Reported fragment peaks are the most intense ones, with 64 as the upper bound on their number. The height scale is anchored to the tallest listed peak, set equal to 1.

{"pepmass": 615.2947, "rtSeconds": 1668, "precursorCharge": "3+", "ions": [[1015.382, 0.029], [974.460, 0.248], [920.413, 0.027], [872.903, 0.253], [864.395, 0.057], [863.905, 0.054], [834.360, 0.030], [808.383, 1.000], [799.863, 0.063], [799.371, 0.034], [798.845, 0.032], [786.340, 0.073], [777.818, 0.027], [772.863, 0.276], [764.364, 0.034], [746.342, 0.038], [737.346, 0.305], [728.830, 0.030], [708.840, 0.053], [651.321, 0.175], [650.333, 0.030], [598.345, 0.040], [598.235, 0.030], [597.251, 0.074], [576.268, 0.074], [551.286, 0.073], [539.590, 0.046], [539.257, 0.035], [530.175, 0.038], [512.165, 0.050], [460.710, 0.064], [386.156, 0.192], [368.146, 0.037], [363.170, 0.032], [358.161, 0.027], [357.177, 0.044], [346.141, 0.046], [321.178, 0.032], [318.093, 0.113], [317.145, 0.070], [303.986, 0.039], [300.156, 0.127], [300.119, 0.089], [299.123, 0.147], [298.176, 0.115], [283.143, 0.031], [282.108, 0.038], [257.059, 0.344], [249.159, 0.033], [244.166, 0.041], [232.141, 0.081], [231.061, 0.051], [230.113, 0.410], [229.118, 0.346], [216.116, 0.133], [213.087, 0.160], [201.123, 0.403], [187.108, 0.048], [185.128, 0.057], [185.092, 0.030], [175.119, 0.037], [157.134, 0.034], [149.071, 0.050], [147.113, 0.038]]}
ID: VEAAGDAEGHRNYLEGR (0.99)
Modified residues: none | Formula: C76H118N26O28 | Matched intensity: 50% | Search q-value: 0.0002 | Order taken from the database: A7-E8, G9-E15
Identified fragments:
175.119	y1
201.123	a2
229.118	b2
232.141	y2
300.156	b3
539.257	y15+++
539.590	y15+++ isotope
551.286	y9++
651.321	y11++
708.840	y12++
728.830	y13-NH3++
737.346	y13++
772.863	y14++
799.371	y15-H2O++
799.863	y15-NH3++
808.383	y15++
863.905	y16-H2O++
864.395	y16-NH3++
872.903	y16++

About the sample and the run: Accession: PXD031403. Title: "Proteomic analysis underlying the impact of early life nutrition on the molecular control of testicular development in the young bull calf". Material from Bos taurus was analysed. Sample details: material: testes parenchyma. The proteins underwent trypsin digestion. Instrument: Q Exactive; fragmentation: HCD.